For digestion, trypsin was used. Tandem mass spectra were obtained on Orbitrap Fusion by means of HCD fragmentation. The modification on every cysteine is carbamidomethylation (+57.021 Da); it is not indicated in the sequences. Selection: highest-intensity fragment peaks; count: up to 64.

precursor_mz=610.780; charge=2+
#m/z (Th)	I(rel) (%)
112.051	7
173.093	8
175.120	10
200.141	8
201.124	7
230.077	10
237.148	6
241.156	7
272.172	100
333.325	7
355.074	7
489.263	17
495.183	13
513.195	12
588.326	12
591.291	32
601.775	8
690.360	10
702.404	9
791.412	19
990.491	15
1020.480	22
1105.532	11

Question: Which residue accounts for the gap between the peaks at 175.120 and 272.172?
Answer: The match is proline (P): gap 97.052, residue mass 97.053.

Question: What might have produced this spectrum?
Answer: EAGGDTVGFDPR
How sure: 99%

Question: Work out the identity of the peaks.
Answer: 173.093 a2, 175.120 y1, 201.124 int TV, 230.077 int GGD, 272.172 y2, 513.195 b6-H2O, 591.291 y5, 601.775 parent-H2O^2+, 690.360 y6, 791.412 y7, 1020.480 y10

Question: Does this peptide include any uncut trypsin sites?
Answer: It has none.